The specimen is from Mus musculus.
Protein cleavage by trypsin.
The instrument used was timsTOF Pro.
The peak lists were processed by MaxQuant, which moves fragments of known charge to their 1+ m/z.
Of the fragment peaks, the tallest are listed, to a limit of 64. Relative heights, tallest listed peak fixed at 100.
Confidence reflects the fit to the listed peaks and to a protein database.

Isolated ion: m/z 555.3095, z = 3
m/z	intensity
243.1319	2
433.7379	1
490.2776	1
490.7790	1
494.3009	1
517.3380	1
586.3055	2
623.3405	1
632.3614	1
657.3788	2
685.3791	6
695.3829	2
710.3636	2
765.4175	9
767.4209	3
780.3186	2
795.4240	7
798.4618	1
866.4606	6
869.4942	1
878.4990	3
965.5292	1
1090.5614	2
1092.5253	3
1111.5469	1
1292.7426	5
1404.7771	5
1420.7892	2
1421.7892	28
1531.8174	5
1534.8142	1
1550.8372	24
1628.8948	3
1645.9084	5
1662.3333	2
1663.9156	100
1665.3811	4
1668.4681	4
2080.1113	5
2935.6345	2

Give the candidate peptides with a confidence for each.
LEEK(hib)VLAYDKLEK
Assignment confidence: 90%
Competing matches: -

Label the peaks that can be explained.
precursor = 1663.9156; y11 = 1421.7892; y12 = 1550.8372; y6 = 795.4240; y7 = 866.4606; b5 = 685.3791; y11-NH3 = 1404.7771; y10 = 1292.7426; y12-NH3(2+) = 767.4209; a5 = 657.3788; b2 = 243.1319; b4 = 586.3055; y5 = 632.3614; y7(2+) = 433.7379; b7 = 869.4942; y4 = 517.3380; y8(2+) 13C = 490.7790; b6 = 798.4618; y8(2+) = 490.2776

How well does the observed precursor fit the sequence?
m/z (calc) = 555.3099; error = -0.8 ppm.

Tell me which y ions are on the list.
y4, y5, y6, y7, y8, y10, y11 and y12.